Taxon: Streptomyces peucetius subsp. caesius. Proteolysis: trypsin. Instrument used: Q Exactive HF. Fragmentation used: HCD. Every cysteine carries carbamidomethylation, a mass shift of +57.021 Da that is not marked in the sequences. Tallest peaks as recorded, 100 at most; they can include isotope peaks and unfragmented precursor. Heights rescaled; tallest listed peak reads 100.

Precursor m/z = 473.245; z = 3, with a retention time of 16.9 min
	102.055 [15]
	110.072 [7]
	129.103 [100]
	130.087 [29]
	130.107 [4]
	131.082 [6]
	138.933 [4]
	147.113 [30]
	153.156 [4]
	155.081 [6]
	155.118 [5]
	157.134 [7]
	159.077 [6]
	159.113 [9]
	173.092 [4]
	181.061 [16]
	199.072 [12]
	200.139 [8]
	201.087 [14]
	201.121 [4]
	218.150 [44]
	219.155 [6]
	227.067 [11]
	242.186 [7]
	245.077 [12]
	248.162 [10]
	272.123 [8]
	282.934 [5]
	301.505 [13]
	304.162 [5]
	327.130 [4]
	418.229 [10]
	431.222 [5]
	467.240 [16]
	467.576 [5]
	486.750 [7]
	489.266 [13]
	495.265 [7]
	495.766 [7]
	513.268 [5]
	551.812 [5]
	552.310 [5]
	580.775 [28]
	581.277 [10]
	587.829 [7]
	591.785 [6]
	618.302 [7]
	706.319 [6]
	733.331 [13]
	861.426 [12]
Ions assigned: a1 102.06, y1-H2O 129.10, y1-NH3 130.09, y1-H2O 13C 130.11, y1 147.11, EA-CO internal 173.09, y2-H2O 200.14, EA internal 201.09, y2-NH3 201.12, y2 218.15, y2 13C 219.16, b2-H2O 227.07, LK internal 242.19, b2 245.08, EAA internal 272.12, y4 418.23, y8++ 431.22, precursor-H2O+++ 467.24, precursor-H2O+++ 13C 467.58, y9-NH3++ 486.75, y5 489.27, y9++ 495.27, y9++ 13C 495.77, y10++ 551.81, y10++ 13C 552.31, b11-H2O++ 591.79, y6 618.30, y7 733.33, y8 861.43
Best hit: EDALKKDEAAEAK
Confidence: high, 99%
Formula: C59H100N16O24 | Monoisotopic mass: 1416.7096 Da | Explained intensity: 70% | Bond coverage: 10 of 12 | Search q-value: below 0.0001 | Precursor neutral mass: 1416.713 Da | Stretches of unproven order: E1-D2, A10-E11